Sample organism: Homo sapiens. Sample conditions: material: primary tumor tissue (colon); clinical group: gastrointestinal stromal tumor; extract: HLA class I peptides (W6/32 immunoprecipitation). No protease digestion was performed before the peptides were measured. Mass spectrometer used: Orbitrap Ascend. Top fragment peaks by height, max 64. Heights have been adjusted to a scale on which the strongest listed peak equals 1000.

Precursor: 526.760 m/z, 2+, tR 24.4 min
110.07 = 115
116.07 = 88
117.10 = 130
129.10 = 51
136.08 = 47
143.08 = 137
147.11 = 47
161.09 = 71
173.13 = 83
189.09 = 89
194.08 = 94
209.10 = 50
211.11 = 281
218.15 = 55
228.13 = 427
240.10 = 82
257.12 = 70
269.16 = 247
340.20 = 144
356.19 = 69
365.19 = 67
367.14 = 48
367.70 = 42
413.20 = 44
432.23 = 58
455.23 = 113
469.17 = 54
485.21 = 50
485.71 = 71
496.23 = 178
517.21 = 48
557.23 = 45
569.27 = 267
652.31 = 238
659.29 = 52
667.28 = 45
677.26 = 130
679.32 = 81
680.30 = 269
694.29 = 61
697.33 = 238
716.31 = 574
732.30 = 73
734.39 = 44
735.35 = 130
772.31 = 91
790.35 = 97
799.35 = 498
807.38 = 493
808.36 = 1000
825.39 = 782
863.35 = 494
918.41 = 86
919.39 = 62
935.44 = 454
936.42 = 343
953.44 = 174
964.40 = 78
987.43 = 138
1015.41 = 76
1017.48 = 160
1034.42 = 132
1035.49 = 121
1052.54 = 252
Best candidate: VQQQNDAHL (99%)
Modifications: none
Elemental formula: C43H69N15O16
Intensity explained: 52%
Protein: NF-kappa-B inhibitor zeta (NFKBIZ, Q9BYH8)
Location: 363-371
Protein's organism: Homo sapiens
Observed mass: 1051.505 Da
Order not fixed by the main ion series: H8-L9
Interpreted peaks:
| m/z | ion |
|---|---|
| 110.07 | immonium H |
| 209.10 | AH internal |
| 211.11 | b2-NH3 |
| 228.13 | b2 |
| 257.12 | QQ internal |
| 269.16 | y2 |
| 340.20 | y3 |
| 356.19 | b3 |
| 413.20 | y7++ |
| 455.23 | y4 |
| 569.27 | y5 |
| 679.32 | y6-H2O |
| 680.30 | y6-NH3 |
| 697.33 | y6 |
| 807.38 | y7-H2O |
| 808.36 | y7-NH3 |
| 825.39 | y7 |
| 935.44 | y8-H2O |
| 936.42 | y8-NH3 |
| 953.44 | y8 |